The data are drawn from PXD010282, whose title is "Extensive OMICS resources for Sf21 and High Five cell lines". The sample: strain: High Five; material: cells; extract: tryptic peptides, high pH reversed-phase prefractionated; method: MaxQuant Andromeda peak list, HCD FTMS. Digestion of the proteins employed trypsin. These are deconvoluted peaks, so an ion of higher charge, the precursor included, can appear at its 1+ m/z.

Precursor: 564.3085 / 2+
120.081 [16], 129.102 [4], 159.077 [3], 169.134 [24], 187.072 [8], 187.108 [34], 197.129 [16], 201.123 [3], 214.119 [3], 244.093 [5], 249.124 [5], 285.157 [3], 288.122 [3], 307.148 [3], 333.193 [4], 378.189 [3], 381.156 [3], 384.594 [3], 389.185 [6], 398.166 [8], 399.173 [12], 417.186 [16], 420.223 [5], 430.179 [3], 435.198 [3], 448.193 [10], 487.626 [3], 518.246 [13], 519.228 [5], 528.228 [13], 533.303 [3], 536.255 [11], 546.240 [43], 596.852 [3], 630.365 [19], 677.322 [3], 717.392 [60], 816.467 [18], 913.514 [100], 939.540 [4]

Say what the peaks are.
333.193 [y2]; 420.223 [y3]; 533.303 [y4]; 630.365 [y5]; 717.392 [y6]; 816.467 [y7]; 913.514 [y8]; 129.102 [y1-H2O]; 187.108 [a2]; 169.134 [int VP-CO]; 197.129 [int VP]; 201.123 [int IS]

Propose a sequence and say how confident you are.
DVPVSPISWK
Match confidence: secure, 99%
Other candidates: -

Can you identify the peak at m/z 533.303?
Identity of m/z 533.303: y4 - the last 4 residues (ISWK), charge 1+.